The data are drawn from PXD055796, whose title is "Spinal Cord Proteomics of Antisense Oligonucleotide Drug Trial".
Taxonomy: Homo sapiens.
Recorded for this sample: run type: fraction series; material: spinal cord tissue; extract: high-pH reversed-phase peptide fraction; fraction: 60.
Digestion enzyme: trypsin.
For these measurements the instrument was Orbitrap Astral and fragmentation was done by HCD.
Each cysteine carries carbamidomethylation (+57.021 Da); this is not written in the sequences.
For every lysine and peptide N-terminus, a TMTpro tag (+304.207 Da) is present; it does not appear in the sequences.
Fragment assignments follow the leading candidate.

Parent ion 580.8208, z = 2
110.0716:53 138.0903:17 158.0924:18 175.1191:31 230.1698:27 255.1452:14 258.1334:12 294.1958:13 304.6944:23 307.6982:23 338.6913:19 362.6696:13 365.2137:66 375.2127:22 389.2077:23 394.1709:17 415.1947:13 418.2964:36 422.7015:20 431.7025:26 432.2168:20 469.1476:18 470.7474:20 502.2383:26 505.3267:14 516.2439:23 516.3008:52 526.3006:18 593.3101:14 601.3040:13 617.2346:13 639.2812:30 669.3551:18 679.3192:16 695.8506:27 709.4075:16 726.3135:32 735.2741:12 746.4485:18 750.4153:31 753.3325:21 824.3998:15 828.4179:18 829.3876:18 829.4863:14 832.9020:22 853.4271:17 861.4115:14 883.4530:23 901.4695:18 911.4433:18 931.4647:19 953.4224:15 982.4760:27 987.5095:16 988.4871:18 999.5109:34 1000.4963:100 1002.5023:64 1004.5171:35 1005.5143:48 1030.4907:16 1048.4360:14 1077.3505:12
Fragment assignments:
m/z 175.1191: y1
m/z 432.2168: y3
m/z 418.2964: b1
m/z 505.3267: b2
m/z 365.2137: b4++
m/z 158.0924: y1-NH3
m/z 415.1947: y3-NH3
m/z 639.2812: y5-NH3
m/z 726.3135: y6-NH3
m/z 110.0716: immonium H
Best match: LSHSQER
Posterior probability: 75%
Lower-ranked matches: something unlisted [25%]
Neutral mass: 1159.627 Da